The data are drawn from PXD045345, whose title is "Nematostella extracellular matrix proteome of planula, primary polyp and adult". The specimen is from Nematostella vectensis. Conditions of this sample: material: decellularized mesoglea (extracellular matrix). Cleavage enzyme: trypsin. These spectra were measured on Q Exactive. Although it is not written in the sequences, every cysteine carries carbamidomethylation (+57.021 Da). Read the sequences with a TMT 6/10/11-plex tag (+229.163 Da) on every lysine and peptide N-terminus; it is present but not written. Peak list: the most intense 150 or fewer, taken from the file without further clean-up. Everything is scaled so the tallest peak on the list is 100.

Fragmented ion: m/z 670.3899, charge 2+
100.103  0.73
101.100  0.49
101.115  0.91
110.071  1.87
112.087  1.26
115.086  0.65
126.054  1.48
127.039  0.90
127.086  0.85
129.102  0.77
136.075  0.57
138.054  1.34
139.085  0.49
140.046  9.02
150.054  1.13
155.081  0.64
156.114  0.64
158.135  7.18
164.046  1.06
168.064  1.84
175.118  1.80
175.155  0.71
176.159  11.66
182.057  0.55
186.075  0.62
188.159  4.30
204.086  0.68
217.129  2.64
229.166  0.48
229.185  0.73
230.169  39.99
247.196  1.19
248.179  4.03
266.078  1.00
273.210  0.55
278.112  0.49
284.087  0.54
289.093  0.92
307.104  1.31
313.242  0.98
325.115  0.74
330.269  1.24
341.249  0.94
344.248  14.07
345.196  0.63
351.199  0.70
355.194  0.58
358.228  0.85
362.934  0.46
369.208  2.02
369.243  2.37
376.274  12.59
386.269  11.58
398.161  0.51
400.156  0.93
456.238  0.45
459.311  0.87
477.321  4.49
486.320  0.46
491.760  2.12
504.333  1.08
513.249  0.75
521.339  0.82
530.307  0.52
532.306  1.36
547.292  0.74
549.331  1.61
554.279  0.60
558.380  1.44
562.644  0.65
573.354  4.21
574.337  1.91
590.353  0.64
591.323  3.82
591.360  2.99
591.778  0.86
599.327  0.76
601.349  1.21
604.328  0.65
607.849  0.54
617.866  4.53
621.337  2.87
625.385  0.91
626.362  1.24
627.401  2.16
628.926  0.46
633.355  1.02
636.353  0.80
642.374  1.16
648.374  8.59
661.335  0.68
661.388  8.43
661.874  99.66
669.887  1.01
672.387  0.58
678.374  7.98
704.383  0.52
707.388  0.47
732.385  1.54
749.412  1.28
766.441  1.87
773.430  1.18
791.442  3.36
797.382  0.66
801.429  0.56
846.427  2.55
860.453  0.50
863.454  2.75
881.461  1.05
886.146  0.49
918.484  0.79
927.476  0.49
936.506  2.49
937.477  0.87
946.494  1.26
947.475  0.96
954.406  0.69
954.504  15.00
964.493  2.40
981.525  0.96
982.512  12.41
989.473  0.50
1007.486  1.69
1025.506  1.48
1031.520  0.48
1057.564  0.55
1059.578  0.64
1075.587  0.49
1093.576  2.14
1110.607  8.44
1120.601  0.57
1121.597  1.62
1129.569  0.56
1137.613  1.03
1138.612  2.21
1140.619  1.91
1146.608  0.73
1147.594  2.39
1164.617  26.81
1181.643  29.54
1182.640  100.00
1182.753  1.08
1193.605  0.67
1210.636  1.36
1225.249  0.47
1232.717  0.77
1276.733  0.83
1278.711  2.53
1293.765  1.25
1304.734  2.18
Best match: RYEANTK
Certainty: secure
Modified residues: only the fixed ones | Formula: C53[13C]8H100N14[15N]2O17 | Monoisotopic mass: 1338.7661 Da | Mass error: -0.7 ppm | Explained intensity: 40% | Backbone bonds with an ion: 6 of 6 | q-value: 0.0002 | Source protein: Complement component C3 (NvC3-1, B9X080) | Organism: Nematostella vectensis
Fragment matches:
prec-NH3^2 661.874
tag ion 230.169
y6 954.504
y1 376.274
b1 386.269
prec-H2O^2 661.388
b3 678.374
y2 477.321
y3-H2O 573.354
y5 791.442
y3 591.360
b5 863.454
b5-NH3 846.427
a6 936.506
b6 964.493
y3-NH3 574.337
b2 549.331
b4-NH3 732.385
b2-NH3 532.306
b4 749.412
R-NH3 immonium 112.087
b6-H2O 946.494
y5-H2O 773.430
b6-NH3 947.475
y6-NH3 937.477
y2-H2O 459.311
a2 521.339
Y immonium 136.075